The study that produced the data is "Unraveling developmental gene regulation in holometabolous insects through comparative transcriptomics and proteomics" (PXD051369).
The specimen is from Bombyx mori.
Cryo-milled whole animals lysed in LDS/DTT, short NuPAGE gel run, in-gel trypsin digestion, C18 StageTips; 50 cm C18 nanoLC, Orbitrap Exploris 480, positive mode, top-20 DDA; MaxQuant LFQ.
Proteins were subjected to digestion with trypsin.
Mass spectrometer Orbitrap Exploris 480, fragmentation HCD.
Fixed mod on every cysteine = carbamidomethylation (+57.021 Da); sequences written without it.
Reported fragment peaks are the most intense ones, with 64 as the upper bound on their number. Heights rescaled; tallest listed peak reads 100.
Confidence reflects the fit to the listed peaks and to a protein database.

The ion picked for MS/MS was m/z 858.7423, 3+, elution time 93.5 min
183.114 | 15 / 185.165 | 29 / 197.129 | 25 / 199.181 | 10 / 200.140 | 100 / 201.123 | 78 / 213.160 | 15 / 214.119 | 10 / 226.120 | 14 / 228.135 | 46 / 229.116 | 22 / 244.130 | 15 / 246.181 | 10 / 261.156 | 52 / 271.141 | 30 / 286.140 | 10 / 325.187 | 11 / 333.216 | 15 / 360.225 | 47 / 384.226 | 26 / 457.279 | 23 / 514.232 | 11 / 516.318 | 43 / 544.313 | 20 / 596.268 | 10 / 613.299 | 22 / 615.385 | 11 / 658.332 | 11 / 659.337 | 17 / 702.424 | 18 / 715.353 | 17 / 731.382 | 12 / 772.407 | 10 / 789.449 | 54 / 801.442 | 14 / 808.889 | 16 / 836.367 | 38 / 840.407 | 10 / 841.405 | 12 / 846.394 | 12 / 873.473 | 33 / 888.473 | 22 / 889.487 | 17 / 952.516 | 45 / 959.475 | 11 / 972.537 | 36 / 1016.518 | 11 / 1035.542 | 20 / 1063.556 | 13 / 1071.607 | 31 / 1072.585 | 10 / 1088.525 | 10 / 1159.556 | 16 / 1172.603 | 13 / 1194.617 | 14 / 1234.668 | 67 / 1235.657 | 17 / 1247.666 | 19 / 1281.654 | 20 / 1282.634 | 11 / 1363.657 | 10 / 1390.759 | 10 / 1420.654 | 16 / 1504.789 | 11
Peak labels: 261.16 -> y2 | 360.23 -> y3 | 516.32 -> y5 | 615.39 -> y6 | 702.42 -> y7 | 789.45 -> y8 | 952.52 -> y9 | 1194.62 -> y11 | 1281.65 -> y12 | 228.14 -> b2 | 514.23 -> b5 | 613.30 -> b6 | 244.13 -> y2-NH3 | 1063.56 -> y10-NH3 | 596.27 -> b6-NH3 | 200.14 -> a2 | 271.14 -> GNV internal | 286.14 -> IDG internal
Top candidate: NIDGNVGFM[Oxidation]DTLSNQYSSVGVVNK
Confidence in the match: very high
Calculated monoisotopic mass: 2573.2068 Da
Error: -0.7 ppm
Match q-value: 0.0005
Measured neutral mass: 2573.205 Da
Stretches of unproven order: N1-I2, D3-N5, G7-L12, N14-Q15, G20-V21, N23-K24
Probably mixed in: LVNGVYVVTLDSPNVK (2+), giving 213.16 -> b2 | 246.18 -> y2 | 384.23 -> b4 | 457.28 -> y4 | 544.31 -> y5 | 659.34 -> y6 | 873.47 -> y8 | 972.54 -> y9 | 1071.61 -> y10 | 1234.67 -> y11 | 1390.76 -> y13